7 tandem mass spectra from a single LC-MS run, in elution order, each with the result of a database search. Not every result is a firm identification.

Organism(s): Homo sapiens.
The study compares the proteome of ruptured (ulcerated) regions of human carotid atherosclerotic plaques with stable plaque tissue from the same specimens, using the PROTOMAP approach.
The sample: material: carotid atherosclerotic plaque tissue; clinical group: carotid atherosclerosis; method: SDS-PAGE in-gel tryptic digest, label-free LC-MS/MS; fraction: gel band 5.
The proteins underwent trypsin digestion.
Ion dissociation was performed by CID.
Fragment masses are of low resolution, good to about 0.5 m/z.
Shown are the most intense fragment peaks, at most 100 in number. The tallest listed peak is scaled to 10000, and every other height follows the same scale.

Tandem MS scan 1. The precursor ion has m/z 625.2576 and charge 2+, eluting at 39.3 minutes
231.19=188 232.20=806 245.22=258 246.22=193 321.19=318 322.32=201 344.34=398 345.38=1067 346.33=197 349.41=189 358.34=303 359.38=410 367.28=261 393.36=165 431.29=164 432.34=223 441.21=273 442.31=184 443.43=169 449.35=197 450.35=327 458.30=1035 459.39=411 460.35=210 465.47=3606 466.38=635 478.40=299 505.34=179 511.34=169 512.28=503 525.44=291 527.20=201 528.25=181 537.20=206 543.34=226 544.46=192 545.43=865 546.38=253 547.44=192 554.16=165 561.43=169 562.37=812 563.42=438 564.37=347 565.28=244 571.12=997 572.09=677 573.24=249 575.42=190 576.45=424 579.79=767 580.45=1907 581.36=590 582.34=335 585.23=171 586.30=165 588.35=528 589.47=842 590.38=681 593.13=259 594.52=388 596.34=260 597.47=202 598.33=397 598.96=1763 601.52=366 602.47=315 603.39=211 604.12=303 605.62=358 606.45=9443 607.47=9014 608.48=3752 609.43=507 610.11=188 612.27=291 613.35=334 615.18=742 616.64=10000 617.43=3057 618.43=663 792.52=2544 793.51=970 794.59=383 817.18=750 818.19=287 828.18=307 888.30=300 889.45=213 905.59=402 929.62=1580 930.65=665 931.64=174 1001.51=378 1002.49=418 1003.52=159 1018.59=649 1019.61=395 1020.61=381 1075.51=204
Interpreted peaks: 232.20 [y2], 321.19 [b2], 345.38 [y3], 458.30 [b3], 459.39 [b3 M+1], 465.47 [y7^2+], 545.43 [y8^2+], 616.64 [parent-H2O^2+], 792.52 [y6], 793.51 [y6 M+1], 929.62 [y7], 930.65 [y7 M+1], 1018.59 [b7], 1019.61 [b7 M+1], 1075.51 [b8]
Likeliest peptide: C[Carbamidomethyl]C[Carbamidomethyl]HC[Carbamidomethyl]C[Propionamide]LLGR
Match confidence: more likely than not, 65%
Runners-up: anything else (less likely, 35%)

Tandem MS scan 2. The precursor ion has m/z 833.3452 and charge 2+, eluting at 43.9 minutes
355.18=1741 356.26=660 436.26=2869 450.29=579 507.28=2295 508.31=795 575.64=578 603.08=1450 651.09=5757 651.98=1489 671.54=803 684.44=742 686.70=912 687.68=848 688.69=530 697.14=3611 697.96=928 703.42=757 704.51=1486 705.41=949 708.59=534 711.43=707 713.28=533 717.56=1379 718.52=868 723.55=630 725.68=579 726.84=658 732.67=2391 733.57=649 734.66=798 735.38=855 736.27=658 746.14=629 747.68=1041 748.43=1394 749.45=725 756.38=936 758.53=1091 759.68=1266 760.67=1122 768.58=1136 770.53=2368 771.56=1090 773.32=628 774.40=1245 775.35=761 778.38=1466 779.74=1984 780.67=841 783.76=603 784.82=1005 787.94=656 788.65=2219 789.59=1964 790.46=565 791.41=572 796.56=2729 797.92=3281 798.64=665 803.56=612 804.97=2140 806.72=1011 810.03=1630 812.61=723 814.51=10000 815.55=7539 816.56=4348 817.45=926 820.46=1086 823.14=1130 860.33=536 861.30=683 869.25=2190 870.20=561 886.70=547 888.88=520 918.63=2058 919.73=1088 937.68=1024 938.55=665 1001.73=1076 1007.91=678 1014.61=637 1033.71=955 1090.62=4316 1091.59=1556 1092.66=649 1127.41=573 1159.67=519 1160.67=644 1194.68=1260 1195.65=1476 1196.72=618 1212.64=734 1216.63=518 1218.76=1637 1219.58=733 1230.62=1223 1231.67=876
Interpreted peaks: 436.26 [y3], 507.28 [y4], 508.31 [y4 M+1], 697.14 [y13^2+], 717.56 [y6], 732.67 [y14^2+], 748.43 [b7], 749.45 [b7 M+1], 774.40 [y7], 775.35 [y7 M+1], 814.51 [y8-NH3], 918.63 [y9], 919.73 [y9 M+1], 1033.71 [y10], 1090.62 [y11], 1091.59 [y11 M+1], 1159.67 [b12], 1212.64 [b13-H2O], 1218.76 [y12], 1219.58 [y12 M+1], 1230.62 [b13], 1231.67 [b13 M+1]
Likeliest peptide: SDAC[Propionamide]QGDSGGPLAC[Carbamidomethyl]EK
Match confidence: highly likely, 90%
Modifications: propionamide on C4 and carbamidomethylation on C14
Theoretical neutral mass: 1664.6770 Da
Protein match: Hepatocyte growth factor activator serine protease (HGFAC, Q04756)
Order not fixed by the main ion series: S1-D2, S8-G9, P11-L12, C14-K16

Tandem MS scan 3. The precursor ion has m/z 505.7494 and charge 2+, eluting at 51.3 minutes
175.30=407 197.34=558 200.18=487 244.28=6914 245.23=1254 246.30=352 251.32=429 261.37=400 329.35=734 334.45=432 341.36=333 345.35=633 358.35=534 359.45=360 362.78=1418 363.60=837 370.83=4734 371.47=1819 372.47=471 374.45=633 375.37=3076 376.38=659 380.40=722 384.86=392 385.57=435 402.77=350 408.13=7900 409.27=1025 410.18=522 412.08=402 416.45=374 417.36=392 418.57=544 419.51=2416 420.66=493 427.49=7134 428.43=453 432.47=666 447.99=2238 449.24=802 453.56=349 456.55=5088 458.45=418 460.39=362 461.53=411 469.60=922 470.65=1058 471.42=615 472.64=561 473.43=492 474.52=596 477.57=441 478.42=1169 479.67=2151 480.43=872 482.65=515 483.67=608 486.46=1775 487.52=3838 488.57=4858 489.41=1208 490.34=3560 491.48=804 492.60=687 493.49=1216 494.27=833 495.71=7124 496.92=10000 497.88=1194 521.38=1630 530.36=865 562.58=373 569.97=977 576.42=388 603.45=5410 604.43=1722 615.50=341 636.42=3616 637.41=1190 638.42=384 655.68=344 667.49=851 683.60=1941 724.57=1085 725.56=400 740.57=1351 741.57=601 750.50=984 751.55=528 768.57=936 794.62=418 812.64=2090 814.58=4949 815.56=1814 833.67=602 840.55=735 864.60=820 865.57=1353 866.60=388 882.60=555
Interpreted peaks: 358.35 [b3-NH3], 375.37 [b3], 376.38 [b3 M+1], 408.13 [y3], 409.27 [y3 M+1], 490.34 [b4], 491.48 [b4 M+1], 496.92 [parent-H2O^2+], 521.38 [y4], 603.45 [b5], 604.43 [b5 M+1], 636.42 [y5], 637.41 [y5 M+1], 750.50 [y6 or b6], 864.60 [b7]
Likeliest peptide: LM[Oxidation]NDIFNK
Match confidence: more likely than not, 70%
Runners-up: anything else (less likely, 30%)

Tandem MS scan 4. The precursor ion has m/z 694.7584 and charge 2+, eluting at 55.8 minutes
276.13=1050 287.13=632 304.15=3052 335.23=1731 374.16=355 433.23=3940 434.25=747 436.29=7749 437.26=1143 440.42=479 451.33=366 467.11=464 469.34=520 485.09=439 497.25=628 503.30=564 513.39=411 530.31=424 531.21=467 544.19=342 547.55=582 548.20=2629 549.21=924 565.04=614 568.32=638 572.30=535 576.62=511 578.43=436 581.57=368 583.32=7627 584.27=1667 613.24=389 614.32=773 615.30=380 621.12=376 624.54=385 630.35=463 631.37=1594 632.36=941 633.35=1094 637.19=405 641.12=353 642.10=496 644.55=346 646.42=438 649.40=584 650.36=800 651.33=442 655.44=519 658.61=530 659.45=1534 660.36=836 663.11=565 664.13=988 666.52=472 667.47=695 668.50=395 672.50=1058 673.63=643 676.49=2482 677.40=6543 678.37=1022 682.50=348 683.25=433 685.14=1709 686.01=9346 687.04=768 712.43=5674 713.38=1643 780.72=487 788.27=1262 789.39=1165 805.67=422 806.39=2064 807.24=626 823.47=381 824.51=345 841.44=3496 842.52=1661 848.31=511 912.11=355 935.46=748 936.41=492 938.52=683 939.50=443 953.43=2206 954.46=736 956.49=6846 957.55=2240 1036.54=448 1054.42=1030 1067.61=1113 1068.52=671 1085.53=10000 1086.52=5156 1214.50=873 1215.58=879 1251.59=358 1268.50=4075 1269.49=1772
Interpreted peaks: 276.13 [a2], 304.15 [b2], 335.23 [y2], 433.23 [b3], 434.25 [b3 M+1], 436.29 [y3], 437.26 [y3 M+1], 530.31 [b4-H2O], 548.20 [b4], 549.21 [b4 M+1], 583.32 [y4], 584.27 [y4 M+1], 677.40 [b5], 678.37 [b5 M+1], 686.01 [parent-H2O^2+], 712.43 [y5], 713.38 [y5 M+1], 788.27 [b6-H2O], 806.39 [b6], 807.24 [b6 M+1], 823.47 [y6-H2O], 841.44 [y6], 842.52 [y6 M+1], 935.46 [b7-H2O], 936.41 [b7-H2O M+1], 938.52 [y7-H2O], 953.43 [b7], 954.46 [b7 M+1], 956.49 [y7], 957.55 [y7 M+1], 1036.54 [b8-H2O], 1054.42 [b8], 1085.53 [y8], 1086.52 [y8 M+1], 1214.50 [y9 or b9]
Likeliest peptide: C[Propionamide]EEDEEFTC[Carbamidomethyl]R
Match confidence: more likely than not, 75%
Runners-up: anything else (less likely, 25%)

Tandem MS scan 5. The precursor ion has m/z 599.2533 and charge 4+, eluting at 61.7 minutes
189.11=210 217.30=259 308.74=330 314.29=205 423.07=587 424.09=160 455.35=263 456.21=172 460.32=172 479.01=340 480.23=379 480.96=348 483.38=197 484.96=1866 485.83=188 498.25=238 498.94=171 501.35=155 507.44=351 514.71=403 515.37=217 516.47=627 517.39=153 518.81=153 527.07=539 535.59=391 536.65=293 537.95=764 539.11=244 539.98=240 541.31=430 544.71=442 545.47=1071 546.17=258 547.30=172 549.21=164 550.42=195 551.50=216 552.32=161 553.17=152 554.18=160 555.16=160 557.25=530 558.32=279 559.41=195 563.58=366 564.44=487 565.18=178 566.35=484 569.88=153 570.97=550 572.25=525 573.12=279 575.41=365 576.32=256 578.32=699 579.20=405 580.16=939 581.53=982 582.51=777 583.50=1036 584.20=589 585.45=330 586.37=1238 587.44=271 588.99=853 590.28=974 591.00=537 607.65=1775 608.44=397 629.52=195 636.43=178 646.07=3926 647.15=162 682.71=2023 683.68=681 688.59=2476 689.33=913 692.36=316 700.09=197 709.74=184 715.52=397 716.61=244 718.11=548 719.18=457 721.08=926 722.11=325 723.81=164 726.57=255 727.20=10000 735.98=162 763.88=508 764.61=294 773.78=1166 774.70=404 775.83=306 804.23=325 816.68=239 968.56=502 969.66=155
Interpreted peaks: none
Likeliest peptide: no reliable match

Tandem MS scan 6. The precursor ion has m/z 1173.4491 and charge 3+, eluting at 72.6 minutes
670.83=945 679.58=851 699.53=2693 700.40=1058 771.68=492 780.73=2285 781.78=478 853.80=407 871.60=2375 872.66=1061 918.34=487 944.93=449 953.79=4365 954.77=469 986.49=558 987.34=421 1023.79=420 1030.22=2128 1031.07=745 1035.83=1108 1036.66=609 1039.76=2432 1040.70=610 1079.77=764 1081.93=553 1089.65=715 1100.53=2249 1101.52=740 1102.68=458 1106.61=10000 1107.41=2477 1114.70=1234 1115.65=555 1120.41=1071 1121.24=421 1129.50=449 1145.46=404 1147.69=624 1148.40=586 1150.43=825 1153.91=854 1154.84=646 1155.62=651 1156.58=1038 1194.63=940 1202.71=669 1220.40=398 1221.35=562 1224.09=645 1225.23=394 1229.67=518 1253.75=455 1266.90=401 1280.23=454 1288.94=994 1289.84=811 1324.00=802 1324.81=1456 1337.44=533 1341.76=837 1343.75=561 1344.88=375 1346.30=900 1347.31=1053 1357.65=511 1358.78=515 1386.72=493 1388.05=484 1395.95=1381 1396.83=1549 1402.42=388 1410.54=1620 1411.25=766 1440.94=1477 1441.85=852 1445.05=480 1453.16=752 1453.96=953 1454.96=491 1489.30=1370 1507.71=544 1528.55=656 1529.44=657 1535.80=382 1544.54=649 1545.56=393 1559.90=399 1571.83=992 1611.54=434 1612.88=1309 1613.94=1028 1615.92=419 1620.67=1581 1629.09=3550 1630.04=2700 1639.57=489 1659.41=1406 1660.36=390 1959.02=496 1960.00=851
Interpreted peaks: 699.53 [y6], 700.40 [y6 M+1], 871.60 [y8], 872.66 [y8 M+1], 953.79 [y17^2+], 986.49 [y9], 987.34 [y9 M+1], 1023.79 [b19^2+], 1079.77 [b10], 1089.65 [y20^2+], 1106.61 [y30^3+], 1114.70 [y10], 1115.65 [y10 M+1], 1194.63 [b11], 1229.67 [y11], 1324.81 [b24^2+], 1341.76 [b12], 1358.78 [y12], 1410.54 [b26^2+], 1440.94 [b13], 1441.85 [b13 M+1], 1453.96 [y26^2+], 1489.30 [y27^2+], 1507.71 [b28^2+], 1571.83 [b29^2+], 1612.88 [b15], 1613.94 [b15 M+1], 1629.09 [b30^2+], 1659.41 [y30^2+], 1959.02 [b18]
Likeliest peptide: SNPDQADVDHDFVGDAC[Carbamidomethyl]DSDQ[Deamidated]DQDGDGHQDSR
Match confidence: more likely than not, 80%
Runners-up: SNPDQADVDHDFVGDAC[Carbamidomethyl]DSDQDQ[Deamidated]DGDGHQDSR (less likely, 5%)
The fragments leave the site open.
Protein match: Cartilage oligomeric matrix protein (COMP, P49747)

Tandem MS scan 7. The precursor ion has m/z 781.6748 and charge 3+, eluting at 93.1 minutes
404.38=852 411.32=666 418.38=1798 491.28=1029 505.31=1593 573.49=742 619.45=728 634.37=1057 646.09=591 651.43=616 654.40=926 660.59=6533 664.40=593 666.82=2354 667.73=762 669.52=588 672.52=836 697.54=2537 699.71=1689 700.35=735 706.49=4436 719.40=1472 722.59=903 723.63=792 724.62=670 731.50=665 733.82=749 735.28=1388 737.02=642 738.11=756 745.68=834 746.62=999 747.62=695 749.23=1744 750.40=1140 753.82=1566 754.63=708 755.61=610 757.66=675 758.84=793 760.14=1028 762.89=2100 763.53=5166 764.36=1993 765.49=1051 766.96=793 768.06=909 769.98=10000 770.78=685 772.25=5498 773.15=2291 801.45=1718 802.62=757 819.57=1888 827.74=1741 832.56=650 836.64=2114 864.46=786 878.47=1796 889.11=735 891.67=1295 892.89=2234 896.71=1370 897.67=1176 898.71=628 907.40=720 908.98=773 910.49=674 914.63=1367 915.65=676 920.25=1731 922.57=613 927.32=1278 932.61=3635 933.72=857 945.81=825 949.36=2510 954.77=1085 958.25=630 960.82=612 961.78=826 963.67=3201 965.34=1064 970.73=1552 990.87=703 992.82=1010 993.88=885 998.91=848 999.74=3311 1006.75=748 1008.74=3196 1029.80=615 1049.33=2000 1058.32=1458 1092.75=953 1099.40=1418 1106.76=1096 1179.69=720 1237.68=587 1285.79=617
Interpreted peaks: 411.32 [b4-H2O], 418.38 [y3], 505.31 [y4], 634.37 [y5], 654.40 [b6-H2O], 660.59 [b12-H2O^2+], 669.52 [b12^2+], 672.52 [b6], 706.49 [y12^2+], 731.50 [y6-H2O], 749.23 [y6], 762.89 [y13^2+], 801.45 [b7-H2O], 802.62 [b7-H2O M+1], 819.57 [b7], 836.64 [y14^2+], 878.47 [y7], 914.63 [b8-H2O], 920.25 [b16^2+], 932.61 [b8], 933.72 [b8 M+1], 958.25 [y16^2+], 963.67 [b17^2+], 999.74 [y17-H2O^2+], 1008.74 [y17^2+], 1058.32 [y18^2+], 1092.75 [b9], 1179.69 [b10]
Likeliest peptide: EVVTDQFLC[Carbamidomethyl]SGTQEDESPC[Propionamide]K
Match confidence: more likely than not, 70%
Runners-up: anything else (less likely, 30%)